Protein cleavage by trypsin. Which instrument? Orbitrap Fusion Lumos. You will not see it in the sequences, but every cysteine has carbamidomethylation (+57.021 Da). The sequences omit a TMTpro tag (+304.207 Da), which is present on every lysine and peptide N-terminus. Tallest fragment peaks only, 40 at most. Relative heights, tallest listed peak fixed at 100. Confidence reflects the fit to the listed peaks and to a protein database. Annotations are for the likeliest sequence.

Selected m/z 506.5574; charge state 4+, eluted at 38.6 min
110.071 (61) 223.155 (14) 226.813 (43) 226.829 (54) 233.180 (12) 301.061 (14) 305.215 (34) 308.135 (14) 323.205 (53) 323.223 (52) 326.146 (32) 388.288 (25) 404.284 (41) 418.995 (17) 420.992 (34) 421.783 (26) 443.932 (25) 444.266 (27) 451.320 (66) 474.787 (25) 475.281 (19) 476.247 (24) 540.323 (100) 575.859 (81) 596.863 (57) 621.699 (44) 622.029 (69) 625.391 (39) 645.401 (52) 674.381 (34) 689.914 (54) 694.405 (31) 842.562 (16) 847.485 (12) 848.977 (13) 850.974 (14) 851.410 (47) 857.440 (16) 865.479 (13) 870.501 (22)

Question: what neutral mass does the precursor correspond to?
First m/z − 1.00728, then × 4: 2022.200 Da.

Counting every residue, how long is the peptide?
Peptide length = 10 residues.

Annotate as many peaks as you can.
immonium H 110.07
whole tag 305.22
y3++ 323.21
b1 404.28
y1 451.32
b5++ 575.86
b6++ 625.39
y3 645.40
b7++ 689.91

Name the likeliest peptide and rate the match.
VQEGKVEHGK (0.95)